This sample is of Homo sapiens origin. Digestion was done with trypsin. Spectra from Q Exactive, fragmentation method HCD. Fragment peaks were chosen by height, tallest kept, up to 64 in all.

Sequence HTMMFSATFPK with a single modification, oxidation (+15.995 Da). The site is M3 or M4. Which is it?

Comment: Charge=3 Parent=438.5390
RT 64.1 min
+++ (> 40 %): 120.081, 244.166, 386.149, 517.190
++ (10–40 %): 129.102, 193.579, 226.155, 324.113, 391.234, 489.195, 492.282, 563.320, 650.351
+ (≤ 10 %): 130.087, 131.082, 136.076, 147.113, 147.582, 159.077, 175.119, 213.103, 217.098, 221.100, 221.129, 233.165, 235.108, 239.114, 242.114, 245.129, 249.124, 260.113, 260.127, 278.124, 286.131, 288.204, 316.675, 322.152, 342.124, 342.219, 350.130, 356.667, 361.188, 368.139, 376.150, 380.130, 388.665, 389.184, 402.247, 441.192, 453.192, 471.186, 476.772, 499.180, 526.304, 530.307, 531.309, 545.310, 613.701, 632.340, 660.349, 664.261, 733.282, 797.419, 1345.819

Fits M3, not M4: b3^2 at 193.579 and b3 at 386.149. The position is M3, as in HTM(ox)MFSATFPK.

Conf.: high
Annotation: 120.081 (immonium F); 244.166 (y2); 386.149 (b3); 517.190 (b4); 650.351 (y6); 129.102 (y1-18); 391.234 (y3); 492.282 (y4); 563.320 (y5); 226.155 (y2-18); 489.195 (a4); 193.579 (b3^2); 239.114 (b2); 147.113 (y1); 368.139 (b3-18); 242.114 (int(SAT-18)); 260.127 (int(SAT)); 131.082 (int(SA-28)); 632.340 (y6-18); 797.419 (y7); 499.180 (b4-18); 159.077 (int(SA)); 130.087 (y1-17); 249.124 (int(TF)); 453.192 (b4-64); 221.100 (b2-18); 545.310 (y5-18); 664.261 (b5); 221.129 (int(TF-28)); 322.152 (b3-64); 733.282 (b6-18); 316.675 (y6-18^2); 376.150 (b6^2); 217.098 (int(FS-18)); 235.108 (int(FS)); 245.129 (int(FP)); 380.130 (int(TM(ox)M))